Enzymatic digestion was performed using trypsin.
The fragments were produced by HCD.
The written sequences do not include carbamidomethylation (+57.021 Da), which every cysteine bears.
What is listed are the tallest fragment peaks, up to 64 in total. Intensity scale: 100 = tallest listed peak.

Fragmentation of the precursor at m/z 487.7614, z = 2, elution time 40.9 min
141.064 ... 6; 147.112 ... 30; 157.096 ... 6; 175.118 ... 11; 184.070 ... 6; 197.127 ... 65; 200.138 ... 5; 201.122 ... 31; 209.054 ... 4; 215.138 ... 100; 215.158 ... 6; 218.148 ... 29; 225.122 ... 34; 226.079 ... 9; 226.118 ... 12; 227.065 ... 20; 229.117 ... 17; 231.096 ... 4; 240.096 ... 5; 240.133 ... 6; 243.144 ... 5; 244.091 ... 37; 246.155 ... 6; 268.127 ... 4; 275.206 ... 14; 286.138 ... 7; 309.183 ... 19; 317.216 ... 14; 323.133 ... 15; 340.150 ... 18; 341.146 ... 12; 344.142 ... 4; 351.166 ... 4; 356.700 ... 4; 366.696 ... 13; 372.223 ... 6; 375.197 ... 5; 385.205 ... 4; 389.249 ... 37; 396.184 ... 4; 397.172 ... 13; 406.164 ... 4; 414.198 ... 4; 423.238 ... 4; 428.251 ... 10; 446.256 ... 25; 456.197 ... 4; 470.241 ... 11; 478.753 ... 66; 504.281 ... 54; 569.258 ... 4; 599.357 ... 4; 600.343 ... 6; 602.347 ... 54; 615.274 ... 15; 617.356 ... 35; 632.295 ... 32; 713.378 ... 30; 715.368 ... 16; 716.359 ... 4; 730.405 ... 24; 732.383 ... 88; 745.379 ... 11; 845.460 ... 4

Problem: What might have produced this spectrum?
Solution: ELDLDNKK
Chance of being right: 99%

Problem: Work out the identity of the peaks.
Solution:
y1: 147.112
LD-CO internal: 201.122
a2: 215.138
b2-H2O: 225.122
LD internal: 229.117
NK internal: 243.144
y2: 275.206
y5++: 309.183
b3-H2O: 340.150
DLD internal: 344.142
y6++: 366.696
y3-NH3: 372.223
y3: 389.249
y7++: 423.238
p-H2O++: 478.753
y4: 504.281
y5-H2O: 599.357
y5: 617.356
y6-NH3: 715.368
y6: 732.383
y7: 845.460
Probably mixed in: DQQGVEVAK (2+, m/z 487.25): y2 218.148, b2 244.091, y3 317.216, y4 446.256, y6 602.347, y7 730.405